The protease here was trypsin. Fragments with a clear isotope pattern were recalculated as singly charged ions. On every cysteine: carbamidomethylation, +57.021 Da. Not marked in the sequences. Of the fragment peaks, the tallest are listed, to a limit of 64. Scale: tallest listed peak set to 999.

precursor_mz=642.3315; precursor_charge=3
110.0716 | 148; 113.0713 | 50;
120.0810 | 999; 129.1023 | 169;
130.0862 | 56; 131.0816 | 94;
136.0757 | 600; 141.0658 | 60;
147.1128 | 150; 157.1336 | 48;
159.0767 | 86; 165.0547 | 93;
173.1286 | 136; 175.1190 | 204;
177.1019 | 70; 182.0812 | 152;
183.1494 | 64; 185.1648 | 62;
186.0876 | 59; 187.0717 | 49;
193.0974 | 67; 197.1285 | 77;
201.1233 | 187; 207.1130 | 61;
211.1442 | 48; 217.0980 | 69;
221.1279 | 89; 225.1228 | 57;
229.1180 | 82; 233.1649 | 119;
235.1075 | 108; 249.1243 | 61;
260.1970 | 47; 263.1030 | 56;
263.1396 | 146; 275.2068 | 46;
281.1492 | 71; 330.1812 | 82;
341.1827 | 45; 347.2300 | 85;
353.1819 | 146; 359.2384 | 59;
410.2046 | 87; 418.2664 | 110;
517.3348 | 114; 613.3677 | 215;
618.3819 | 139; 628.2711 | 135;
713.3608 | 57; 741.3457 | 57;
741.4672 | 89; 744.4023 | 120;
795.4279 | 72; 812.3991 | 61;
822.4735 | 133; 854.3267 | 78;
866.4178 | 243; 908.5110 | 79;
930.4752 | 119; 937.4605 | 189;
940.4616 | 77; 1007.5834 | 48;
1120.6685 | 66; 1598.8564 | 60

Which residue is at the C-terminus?
K, lysine.

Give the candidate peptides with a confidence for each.
FDVEHIAAGYGFTVASIK
ID confidence: 99%
Next best: none

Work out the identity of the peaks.
110.0716 imm H | 120.0810 imm F | 129.1023 y1-H2O | 130.0862 y1-NH3 | 131.0816 AS-CO internal | 136.0757 imm Y | 141.0658 AS-H2O internal | 147.1128 y1 | 159.0767 AS internal | 201.1233 y4-NH3²⁺ | 221.1279 FT-CO internal | 229.1180 VE internal | 235.1075 a2 | 249.1243 FT internal | 260.1970 y2 | 263.1030 b2 | 347.2300 y3 | 418.2664 y4 | 517.3348 y5 | 618.3819 y6 | 628.2711 b5 | 812.3991 b7 | 822.4735 y8 | 940.4616 b9